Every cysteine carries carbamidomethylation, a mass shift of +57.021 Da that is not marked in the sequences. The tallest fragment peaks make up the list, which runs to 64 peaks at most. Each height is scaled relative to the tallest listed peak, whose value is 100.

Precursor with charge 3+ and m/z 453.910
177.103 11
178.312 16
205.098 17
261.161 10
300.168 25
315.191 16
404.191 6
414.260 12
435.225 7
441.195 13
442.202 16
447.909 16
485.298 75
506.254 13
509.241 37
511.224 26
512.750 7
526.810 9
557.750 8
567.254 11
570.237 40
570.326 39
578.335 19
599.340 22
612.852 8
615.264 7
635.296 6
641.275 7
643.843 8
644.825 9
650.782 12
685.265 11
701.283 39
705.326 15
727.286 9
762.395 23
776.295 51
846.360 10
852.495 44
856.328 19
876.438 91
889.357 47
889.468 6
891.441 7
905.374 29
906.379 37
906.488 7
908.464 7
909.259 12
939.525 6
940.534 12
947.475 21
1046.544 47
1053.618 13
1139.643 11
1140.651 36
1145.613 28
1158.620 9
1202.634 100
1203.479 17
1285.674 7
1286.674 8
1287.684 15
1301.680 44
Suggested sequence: GM(+15.99)SISRPNAVVGR (99%)
Molecular formula: C55H98N20O18S
From protein: Beta-1,4-galactosyltransferase 1 (B4GALT1, P15291)
Position in protein: 325-337
Species: Homo sapiens
Identified fragments: 1202.634: c12, 876.438: c8, 485.298: z5, 1046.544: c10, 852.495: z8, 570.326: z11^2, 509.241: c5, 1140.651: z11+1, 1145.613: c11, 762.395: c7, 599.340: z6, 947.475: c9, 578.335: y11^2, 315.191: z3, 447.909: precursor-18^3, 1287.684: z12+1, 1053.618: z10+1, 506.254: b10-18^2, 940.534: z9+1, 414.260: z4, 1139.643: z11, 526.810: z10^2, 643.843: z12^2, 1286.674: z12, 1285.674: y12-17, 939.525: z9

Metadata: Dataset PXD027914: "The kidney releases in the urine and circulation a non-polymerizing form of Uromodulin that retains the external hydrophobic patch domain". This one is from Homo sapiens. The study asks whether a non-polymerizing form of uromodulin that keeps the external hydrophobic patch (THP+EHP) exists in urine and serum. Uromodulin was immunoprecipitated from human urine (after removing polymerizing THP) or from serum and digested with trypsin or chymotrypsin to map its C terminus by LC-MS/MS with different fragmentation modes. Sample details: method: Orbitrap Fusion Lumos, trypsin digest, EThcD. Proteolysis was carried out with trypsin. MS2 fragmentation method: EThcD.